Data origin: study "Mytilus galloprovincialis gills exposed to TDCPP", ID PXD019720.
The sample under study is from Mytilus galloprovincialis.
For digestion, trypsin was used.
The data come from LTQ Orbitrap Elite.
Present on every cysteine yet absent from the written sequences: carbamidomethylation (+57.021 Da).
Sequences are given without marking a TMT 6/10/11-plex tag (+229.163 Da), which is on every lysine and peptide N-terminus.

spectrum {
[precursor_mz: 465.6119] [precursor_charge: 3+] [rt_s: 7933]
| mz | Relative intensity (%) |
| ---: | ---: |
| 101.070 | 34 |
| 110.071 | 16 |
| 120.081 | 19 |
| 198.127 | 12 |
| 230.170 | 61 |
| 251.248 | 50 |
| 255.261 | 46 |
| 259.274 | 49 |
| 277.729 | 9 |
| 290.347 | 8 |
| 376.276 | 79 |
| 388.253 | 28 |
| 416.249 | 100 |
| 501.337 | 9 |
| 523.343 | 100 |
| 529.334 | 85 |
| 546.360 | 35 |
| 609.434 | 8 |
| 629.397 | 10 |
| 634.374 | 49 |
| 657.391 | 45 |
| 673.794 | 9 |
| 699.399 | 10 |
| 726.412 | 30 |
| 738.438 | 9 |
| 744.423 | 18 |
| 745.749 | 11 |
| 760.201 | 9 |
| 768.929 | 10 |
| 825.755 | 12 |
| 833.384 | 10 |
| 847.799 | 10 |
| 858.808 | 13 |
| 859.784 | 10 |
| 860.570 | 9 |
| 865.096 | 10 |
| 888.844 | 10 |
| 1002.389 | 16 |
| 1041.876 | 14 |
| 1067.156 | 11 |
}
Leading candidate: WLQSQFK
Posterior probability: 99%
Alternative assignments: n/a
Chemical formula: C61[13C]8H105N13[15N]2O15 | Explained intensity: 62% | Bond coverage: 6 of 6 | Neutral mass: 1393.814 Da
Peak assignments: 101.070 imm. Q, 120.081 imm. F, 230.170 intact tag, 376.276 y1, 388.253 a1, 416.249 b1, 501.337 a2, 523.343 y2, 529.334 b2, 629.397 a3, 634.374 y3-NH3, 657.391 b3, 726.412 b4-H2O, 738.438 y4, 744.423 b4